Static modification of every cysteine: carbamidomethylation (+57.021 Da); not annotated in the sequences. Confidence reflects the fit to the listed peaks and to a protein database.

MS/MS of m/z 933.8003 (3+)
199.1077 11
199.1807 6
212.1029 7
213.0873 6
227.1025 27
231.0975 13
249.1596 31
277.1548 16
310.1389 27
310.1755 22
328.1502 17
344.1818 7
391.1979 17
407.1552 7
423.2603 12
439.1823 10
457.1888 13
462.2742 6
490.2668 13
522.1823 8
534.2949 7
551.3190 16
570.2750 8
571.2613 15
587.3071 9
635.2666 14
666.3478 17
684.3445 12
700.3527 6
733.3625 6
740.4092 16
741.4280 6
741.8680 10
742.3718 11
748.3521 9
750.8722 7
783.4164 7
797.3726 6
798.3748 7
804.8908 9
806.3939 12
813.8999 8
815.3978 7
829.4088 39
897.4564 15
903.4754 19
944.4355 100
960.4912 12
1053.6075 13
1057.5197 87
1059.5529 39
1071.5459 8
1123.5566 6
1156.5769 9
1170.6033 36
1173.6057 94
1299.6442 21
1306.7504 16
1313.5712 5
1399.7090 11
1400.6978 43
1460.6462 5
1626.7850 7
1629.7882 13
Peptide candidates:
#1 LYNVIHYGVNPETELIDYDQLYK, very high
Modified residues: none
Chemical formula: C130H191N29O40
Monoisotopic mass: 2798.3803 Da
Intensity explained: 84%
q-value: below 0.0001
From protein: Serine hydroxymethyltransferase (glyA, O66776)
Protein positions: 135-157
Measured neutral mass: 2798.379 Da
Peak labels: 199.1077 int(PE-CO); 212.1029 int(NP); 213.0873 int(ET-H2O); 227.1025 int(PE); 231.0975 int(ET); 249.1596 a2; 277.1548 b2; 310.1389 int(PET-H2O); 310.1755 y2; 328.1502 int(PET); 344.1818 int(TEL); 391.1979 b3; 407.1552 int(YDQ); 423.2603 y3; 462.2742 a4; 490.2668 b4; 522.1823 int(DYDQ); 534.2949 y4-NH3; 551.3190 y4; 570.2750 int(PETEL); 587.3071 b10²⁺; 666.3478 y5; 700.3527 b12²⁺; 740.4092 b6; 741.8680 b13-H2O²⁺; 742.3718 b13-NH3²⁺; 750.8722 b13²⁺; 804.8908 y13-H2O²⁺; 806.3939 b14-H2O²⁺; 813.8999 y13²⁺; 815.3978 b14²⁺; 829.4088 y6; 903.4754 b7; 944.4355 y7; 960.4912 b8; 1057.5197 y8; 1059.5529 b9; 1156.5769 b10-NH3; 1170.6033 y9; 1173.6057 b10; 1299.6442 y10; 1399.7090 b12; 1400.6978 y11; 1626.7850 y13; 1629.7882 b14

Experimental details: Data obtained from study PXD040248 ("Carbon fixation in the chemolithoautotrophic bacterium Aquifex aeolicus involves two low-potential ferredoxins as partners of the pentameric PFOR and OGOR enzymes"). The sample was prepared from Aquifex aeolicus. Conditions of this sample: strain: VF5; material: cells; medium: SME mineral medium with thiosulfate under H2/CO2; time: late exponential phase; extract: total protein extract (5% SDS), S-Trap digestion. enzyme=trypsin. Fragmentation was carried out by HCD, with Q Exactive as the instrument.